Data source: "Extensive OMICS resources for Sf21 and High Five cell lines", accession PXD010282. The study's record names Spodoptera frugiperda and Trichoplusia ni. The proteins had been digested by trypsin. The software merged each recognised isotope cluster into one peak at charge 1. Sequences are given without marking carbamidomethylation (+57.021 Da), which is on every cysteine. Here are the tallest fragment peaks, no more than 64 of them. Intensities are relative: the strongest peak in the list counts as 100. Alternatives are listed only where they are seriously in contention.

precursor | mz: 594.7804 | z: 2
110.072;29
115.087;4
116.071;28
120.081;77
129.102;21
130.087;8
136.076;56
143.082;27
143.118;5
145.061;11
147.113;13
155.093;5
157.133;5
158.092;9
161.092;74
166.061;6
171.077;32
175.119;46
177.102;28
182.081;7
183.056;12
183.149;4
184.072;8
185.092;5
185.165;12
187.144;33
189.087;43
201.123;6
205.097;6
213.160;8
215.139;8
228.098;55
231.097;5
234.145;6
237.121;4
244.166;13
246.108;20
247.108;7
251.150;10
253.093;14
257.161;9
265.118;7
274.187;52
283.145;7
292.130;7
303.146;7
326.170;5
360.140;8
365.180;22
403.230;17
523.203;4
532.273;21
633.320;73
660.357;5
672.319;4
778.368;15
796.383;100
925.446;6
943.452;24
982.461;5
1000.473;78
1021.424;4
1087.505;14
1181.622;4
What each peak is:
immonium F: 120.081
immonium Y: 136.076
SG internal: 145.061
y1-NH3+: 158.092
a2+: 161.092
b2-H2O+: 171.077
y1+: 175.119
GF-CO internal: 177.102
b2+: 189.087
GF internal: 205.097
b3-H2O+: 228.098
TE internal: 231.097
YT-CO internal: 237.121
b3+: 246.108
YT-H2O internal: 247.108
y2-NH3+: 257.161
YT internal: 265.118
y2+: 274.187
SGF internal: 292.130
TEE internal: 360.140
y3+: 403.230
YTEE internal: 523.203
y4+: 532.273
y5+: 633.320
y6-H2O+: 778.368
y6+: 796.383
y7-H2O+: 925.446
y7+: 943.452
y8-H2O+: 982.461
y8+: 1000.473
y9+: 1087.505
Possible peptides: {"TSGFYTEEVR": "confident, 99%"}
Formula: C52H77N13O19 | Monoisotopic mass: 1187.5459 Da | Precursor mass error: +0.3 ppm | Share of listed intensity explained: 72% | Cleavages seen: 9 of 9 | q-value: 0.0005 | Precursor neutral mass: 1187.546 Da | Order not fixed by the main ion series: none